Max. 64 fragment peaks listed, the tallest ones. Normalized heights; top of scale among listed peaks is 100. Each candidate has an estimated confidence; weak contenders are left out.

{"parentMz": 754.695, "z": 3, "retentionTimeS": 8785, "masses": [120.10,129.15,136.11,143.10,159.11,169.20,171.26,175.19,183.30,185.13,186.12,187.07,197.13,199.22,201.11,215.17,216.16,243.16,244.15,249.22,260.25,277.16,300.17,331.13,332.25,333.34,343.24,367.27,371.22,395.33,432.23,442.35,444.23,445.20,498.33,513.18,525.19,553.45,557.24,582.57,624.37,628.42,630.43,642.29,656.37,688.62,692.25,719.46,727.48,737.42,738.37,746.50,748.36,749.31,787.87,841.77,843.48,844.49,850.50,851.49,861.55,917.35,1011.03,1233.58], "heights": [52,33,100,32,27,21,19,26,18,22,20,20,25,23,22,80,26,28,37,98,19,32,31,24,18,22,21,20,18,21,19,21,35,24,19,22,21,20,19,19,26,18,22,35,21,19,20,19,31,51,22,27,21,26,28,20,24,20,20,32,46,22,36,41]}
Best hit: EIGLEFTVDDYHASVTYFR (45%); alternatively something unlisted (55%)
Peak labels: 175.19: y1; 343.24: y5^2; 843.48: y7; 787.87: y13^2; 243.16: b2; 300.17: b3; 642.29: b11^2; 395.33: b4-H2O; 215.17: a2; 120.10: F immonium; 136.11: Y immonium

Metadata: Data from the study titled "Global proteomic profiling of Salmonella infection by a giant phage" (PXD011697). Conditions of this sample: organism: Salmonella enterica serovar Typhimurium; material: cells; medium: M9CA medium with glucose. Proteolysis was carried out with trypsin. MS/MS acquired on Orbitrap Fusion Lumos. Low-resolution MS/MS; allow 0.5 m/z on fragment masses.